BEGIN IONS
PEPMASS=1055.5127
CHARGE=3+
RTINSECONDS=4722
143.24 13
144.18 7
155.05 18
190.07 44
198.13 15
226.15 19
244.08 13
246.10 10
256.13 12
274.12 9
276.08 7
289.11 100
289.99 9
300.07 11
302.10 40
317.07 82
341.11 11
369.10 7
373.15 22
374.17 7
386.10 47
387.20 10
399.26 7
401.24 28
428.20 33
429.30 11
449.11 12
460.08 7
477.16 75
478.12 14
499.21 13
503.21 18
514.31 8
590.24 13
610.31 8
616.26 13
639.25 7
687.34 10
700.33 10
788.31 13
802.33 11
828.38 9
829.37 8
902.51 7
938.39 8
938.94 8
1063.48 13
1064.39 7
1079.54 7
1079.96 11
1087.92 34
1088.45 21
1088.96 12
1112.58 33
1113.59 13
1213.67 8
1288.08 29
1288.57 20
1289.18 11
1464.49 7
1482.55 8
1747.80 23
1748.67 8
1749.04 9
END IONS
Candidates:
- [Carbamidomethyl]-C[Carbamidomethyl]VC[Carbamidomethyl]LPGFVPSDKPNYC[Carbamidomethyl]TPLNTALNLEK, probability 70%
- something unlisted, probability 30%
Neutral mass: 3163.516 Da
Fragment assignments:
a1	190.07
y2	276.08
a2	289.11
b2	317.07
a3	449.11
b3-NH3	460.08
b3	477.16
b3+i	478.12
y4	503.21
b4	590.24
y5	616.26
y6 or b5	687.34
y7	788.31
y8	902.51
y16^2	938.94
y19^2	1087.92
y10	1112.58
y10+i	1113.59
y11	1213.67
y23^2	1288.08
y15	1747.80
y15+i	1748.67

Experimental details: Proteins were digested with trypsin. Fragmentation method: HCD. MS2 resolution: low (0.5 m/z tolerance).